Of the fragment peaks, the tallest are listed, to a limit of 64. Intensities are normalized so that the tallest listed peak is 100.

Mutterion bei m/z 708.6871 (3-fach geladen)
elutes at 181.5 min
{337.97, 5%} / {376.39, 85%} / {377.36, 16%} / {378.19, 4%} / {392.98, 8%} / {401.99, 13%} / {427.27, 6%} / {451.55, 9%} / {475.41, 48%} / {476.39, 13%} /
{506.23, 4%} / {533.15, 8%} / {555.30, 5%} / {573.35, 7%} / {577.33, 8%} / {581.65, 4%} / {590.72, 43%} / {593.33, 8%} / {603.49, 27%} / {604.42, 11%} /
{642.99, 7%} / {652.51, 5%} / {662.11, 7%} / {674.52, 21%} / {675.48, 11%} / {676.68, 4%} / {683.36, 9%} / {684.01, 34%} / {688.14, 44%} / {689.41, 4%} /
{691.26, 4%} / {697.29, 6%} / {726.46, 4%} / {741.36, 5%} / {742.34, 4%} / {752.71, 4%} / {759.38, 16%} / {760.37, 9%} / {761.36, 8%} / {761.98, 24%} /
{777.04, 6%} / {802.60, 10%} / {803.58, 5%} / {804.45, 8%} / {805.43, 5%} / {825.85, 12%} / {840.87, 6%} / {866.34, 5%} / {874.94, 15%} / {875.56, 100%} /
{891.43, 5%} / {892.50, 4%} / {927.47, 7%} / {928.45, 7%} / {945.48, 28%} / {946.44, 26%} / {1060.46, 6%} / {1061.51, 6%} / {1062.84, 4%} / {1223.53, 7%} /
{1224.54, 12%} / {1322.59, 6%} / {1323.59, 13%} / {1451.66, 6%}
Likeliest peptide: EDSLQDAWDYVQAQVK(+229.16), probability 0.99
Modified residues: a TMT 6/10/11-plex tag on K16
Mass error: +1.0 ppm
Explained intensity: 53%
Backbone bonds with an ion: 10 of 15
Protein match: CD82 antigen (CD82, P27701)
Location: 133-148
Observed mass: 2123.039 Da
Stretches of unproven order: E1-Q5, D6-A7
Fragment matches:
y4++ 337.97
y1 376.39
y1 13C 377.36
y5++ 401.99
b4-H2O 427.27
y6++ 451.55
y2 475.41
y2 13C 476.39
b5-H2O 555.30
b5 573.35
y8++ 590.72
y3 603.49
y3 13C 604.42
y4 674.52
y4 13C 675.48
y9++ 683.36
b7-H2O 741.36
b7 759.38
b7 13C 760.37
y5 802.60
y5 13C 803.58
b14++ 825.85
b15++ 874.94
b8-H2O 927.47
b8-NH3 928.45
b8 945.48
b9 1060.46
b10 1223.53
b11 1322.59

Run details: The material is from Homo sapiens. The sample: run type: fraction series; strain: Jurkat; material: cells; health: T-cell acute lymphoblastic leukemia cell line; time: 4 hours; tmt channels: vehicle (DMSO) x3, ALV1 1 µM, ALV2 1 µM; fraction: 23. Cleaved with trypsin. Fragment spectra were generated by CID and measured on Orbitrap Fusion Lumos. Low-resolution MS/MS; allow 0.5 m/z on fragment masses.